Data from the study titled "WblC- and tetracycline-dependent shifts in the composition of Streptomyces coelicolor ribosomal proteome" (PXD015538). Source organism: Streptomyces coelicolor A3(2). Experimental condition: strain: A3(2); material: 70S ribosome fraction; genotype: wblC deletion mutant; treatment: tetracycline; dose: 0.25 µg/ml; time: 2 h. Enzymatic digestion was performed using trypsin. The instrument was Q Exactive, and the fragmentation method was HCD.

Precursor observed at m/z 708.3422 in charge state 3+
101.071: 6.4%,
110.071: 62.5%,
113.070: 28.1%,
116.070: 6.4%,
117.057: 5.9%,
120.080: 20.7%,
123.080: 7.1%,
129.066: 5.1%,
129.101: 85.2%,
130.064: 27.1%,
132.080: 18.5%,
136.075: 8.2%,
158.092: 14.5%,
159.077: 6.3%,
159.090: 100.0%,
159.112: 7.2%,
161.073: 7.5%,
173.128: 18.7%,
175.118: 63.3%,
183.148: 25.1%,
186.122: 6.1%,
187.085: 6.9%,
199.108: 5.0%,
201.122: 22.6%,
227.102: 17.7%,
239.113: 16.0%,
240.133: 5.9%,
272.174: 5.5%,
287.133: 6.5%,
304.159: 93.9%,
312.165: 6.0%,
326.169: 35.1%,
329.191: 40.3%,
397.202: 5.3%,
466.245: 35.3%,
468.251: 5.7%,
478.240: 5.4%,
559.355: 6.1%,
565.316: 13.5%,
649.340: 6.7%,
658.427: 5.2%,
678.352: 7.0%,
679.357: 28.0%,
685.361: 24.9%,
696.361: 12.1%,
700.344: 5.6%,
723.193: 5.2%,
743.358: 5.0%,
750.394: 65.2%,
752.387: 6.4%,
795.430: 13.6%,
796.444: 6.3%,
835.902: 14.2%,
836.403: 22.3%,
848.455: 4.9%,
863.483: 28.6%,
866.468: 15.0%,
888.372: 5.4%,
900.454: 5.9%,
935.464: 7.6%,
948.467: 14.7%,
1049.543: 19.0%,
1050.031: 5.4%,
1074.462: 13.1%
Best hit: (cam)-MGSGKGSPEWWIANVHPGR (tentative); alternatively M(cam)GSGKGSPEWWIANVHPGR (speculative); alternatively MGSGK(cam)GSPEWWIANVHPGR (speculative)
The fragments leave the site open.
Neutral mass: 2122.005 Da
Matched peaks (top candidate): 110.071 [imm(H)] | 158.092 [y(1)-17] | 159.090 [imm(W)] | 161.073 [a(1)] | 175.118 [y(1)] | 186.122 [int(GK)] | 199.108 [int(PE-28)] | 227.102 [int(PE)] | 312.165 [y(3)-17] | 329.191 [y(3)] | 466.245 [y(4)] | 565.316 [y(5)] | 679.357 [y(6)] | 750.394 [y(7)] | 863.483 [y(8)] | 888.372 [b(9)] | 1049.543 [y(9)] | 1074.462 [b(10)]